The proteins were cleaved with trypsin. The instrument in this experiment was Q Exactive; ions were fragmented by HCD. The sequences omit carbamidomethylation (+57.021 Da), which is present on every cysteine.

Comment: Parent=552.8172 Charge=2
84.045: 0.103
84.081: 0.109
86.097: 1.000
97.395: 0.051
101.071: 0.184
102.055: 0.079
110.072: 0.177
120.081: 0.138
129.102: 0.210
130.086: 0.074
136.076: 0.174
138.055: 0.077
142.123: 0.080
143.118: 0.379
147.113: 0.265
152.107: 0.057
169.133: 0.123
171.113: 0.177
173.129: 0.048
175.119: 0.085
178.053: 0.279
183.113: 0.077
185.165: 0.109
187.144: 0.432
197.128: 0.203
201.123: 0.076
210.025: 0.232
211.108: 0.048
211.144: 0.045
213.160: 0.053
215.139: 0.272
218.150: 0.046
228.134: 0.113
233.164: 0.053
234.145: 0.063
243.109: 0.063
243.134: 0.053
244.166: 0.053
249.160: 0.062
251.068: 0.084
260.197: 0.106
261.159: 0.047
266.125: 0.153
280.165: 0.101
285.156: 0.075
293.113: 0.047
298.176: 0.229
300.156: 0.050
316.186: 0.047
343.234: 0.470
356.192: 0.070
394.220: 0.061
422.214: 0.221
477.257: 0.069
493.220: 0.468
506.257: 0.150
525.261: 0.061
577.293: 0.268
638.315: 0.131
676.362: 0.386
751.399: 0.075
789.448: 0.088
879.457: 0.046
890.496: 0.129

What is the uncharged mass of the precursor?
The calculation (m/z − 1.00728) × 2 returns 1103.620 Da.

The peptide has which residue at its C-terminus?
Lysine [K].

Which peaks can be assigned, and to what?
84.081 immonium K-NH3; 86.097 immonium L/I; 129.102 y1-H2O; 130.086 y1-NH3; 147.113 y1; 187.144 a2; 197.128 b2-H2O; 215.139 b2; 228.134 internal VAG; 234.145 y2; 298.176 b3-H2O; 316.186 b3; 506.257 y6; 577.293 y7; 676.362 y8; 789.448 y9; 890.496 y10

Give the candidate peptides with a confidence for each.
  LTTIVAGSAGSK (high)

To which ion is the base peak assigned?
What appears at m/z 86.097 is immonium L/I, namely the immonium ion of leucine or isoleucine.